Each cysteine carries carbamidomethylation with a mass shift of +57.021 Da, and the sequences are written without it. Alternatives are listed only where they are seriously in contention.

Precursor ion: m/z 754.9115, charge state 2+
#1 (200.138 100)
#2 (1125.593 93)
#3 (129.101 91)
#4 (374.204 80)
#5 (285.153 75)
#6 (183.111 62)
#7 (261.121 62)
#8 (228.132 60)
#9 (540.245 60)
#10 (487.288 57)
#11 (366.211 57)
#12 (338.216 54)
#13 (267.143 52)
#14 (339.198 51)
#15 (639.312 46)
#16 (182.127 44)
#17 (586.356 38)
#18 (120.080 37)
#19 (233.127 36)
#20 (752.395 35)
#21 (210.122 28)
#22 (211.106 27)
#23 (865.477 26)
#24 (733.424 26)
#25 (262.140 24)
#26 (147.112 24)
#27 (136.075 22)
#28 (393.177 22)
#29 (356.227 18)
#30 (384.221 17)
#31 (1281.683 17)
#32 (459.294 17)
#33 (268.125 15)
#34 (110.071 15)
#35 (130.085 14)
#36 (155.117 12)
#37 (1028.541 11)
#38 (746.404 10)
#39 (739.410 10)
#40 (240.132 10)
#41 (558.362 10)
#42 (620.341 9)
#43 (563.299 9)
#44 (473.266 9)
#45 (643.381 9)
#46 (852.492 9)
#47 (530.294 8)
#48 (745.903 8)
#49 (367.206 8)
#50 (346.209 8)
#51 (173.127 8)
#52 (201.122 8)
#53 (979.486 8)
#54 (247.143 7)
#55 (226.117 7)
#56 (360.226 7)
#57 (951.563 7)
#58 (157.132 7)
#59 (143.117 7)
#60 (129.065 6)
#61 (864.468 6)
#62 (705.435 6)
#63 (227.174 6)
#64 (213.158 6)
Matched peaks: y1 +K at 147.112; y2 +N[Deamidated] at 262.140; y3 +M at 393.177; y4 +F at 540.245; y5 +V at 639.312; y6 +I at 752.395; y7 +I at 865.477; y8 +Y at 1028.541; y9 +P at 1125.593; y9++ at 563.299; y11 +GV at 1281.683; b2 +QV at 228.132; b3 +G at 285.153; b4 +V at 384.221; y1-H2O at 129.101; y1-NH3 at 130.085; b2-H2O at 210.122; b2-NH3 at 211.106; b3-H2O at 267.143; b3-NH3 at 268.125; b4-H2O at 366.211; b7-H2O at 739.410; b8-H2O at 852.492; b9-H2O at 951.563; a2 at 200.138; a4 at 356.227; precursor-H2O++ at 745.903; int. IV at 213.158; int. II at 227.174; int. PY-CO at 233.127; int. VF at 247.143; int. PY at 261.121; int. IVF at 360.226; int. PYI at 374.204; int. PYII at 487.288; int. PYIIV at 586.356; int. PYIIVF at 733.424; immonium F at 120.080; immonium Y at 136.075; precursor-H2O++ 13C at 746.404
What it could be: {"QVGVPYIIVFMN[Deamidated]K": 0.99}
Calculated monoisotopic mass: 1507.8109 Da
Cleavages seen: 11 of 12
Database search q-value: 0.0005
Observed mass: 1507.808 Da

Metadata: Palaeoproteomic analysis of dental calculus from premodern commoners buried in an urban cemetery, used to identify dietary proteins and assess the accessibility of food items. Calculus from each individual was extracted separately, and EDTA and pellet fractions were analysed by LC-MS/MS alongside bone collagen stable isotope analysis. The sample: organism: Homo sapiens; material: dental calculus (archaeological). The proteins underwent trypsin digestion. The instrument in this experiment was Q Exactive Plus; ions were fragmented by HCD.